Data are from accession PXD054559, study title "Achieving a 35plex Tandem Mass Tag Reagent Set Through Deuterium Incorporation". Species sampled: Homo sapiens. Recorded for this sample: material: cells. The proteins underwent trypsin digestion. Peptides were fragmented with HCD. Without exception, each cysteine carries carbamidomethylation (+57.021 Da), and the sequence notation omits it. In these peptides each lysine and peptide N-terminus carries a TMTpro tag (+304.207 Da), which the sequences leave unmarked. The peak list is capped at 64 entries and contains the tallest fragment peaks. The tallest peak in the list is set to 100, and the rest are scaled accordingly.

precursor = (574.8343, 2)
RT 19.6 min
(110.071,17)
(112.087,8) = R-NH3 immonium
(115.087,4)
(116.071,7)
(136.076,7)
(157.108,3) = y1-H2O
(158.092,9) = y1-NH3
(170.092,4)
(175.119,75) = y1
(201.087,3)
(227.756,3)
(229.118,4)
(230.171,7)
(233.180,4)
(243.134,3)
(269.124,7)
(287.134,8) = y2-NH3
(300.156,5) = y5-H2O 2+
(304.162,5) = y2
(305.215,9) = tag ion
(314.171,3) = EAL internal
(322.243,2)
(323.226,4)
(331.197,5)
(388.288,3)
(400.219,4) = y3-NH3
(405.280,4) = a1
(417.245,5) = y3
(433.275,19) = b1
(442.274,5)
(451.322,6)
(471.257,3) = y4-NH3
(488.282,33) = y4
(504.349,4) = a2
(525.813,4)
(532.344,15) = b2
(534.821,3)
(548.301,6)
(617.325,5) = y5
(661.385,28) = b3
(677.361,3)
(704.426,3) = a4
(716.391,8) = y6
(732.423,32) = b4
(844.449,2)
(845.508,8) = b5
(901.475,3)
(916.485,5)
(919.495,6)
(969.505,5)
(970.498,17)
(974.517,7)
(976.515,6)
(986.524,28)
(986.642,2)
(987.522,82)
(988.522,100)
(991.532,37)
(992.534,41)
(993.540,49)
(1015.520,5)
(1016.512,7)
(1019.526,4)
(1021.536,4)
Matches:
1) QVEALER, 99%
Modified residues: only the fixed ones | Precursor error: +1.6 ppm | Intensity explained: 36% | Source protein: Rootletin (CROCC, Q5TZA2) | Residues: 860-866 | Organism: Homo sapiens | Precursor neutral mass: 1147.654 Da | Order not fixed by the main ion series: none